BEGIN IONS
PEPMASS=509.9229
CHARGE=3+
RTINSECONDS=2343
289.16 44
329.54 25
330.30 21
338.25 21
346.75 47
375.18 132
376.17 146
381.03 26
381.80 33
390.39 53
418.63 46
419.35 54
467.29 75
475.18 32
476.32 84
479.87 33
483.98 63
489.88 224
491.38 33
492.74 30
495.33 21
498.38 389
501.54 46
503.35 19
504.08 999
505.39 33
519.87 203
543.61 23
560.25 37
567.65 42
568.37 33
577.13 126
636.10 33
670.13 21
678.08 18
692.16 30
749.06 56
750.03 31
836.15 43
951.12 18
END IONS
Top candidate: [TMT6plex]-DMC[Carbamidomethyl]LSDSNK[TMT6plex] - 99%
Modifications: a TMT 6/10/11-plex tag on the N-terminus, carbamidomethylation on C3 and a TMT 6/10/11-plex tag on K9; Chemical formula: C56[13C]8H108N14[15N]2O22S2; Monoisotopic mass: 1526.7475 Da; Precursor mass error: -0.4 ppm; Matched intensity: 64%; Bond coverage: 6 of 8; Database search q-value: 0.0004; Protein match: Synaptic vesicle glycoprotein 2A (Sv2a, Q9JIS5); Protein positions: 196-204; Species: Mus musculus; Neutral mass: 1526.747 Da
Peak assignments: 376.17 = y1, 489.88 = y2, 577.13 = y3, 692.16 = y4, 346.75 = y4++, 636.10 = b3, 749.06 = b4, 375.18 = b4++, 836.15 = b5, 418.63 = b5++, 951.12 = b6, 476.32 = b6++, 519.87 = b7++, 504.08 = precursor-H2O+++, 750.03 = b4 isotope

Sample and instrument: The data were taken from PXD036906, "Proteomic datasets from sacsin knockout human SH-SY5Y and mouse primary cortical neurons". Taxonomy: Mus musculus. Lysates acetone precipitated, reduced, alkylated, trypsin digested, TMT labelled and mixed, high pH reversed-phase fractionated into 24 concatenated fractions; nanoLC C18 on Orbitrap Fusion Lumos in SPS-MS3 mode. The protease here was trypsin. Fragmentation was done with CID. Expect fragment mass errors of up to 0.5 m/z.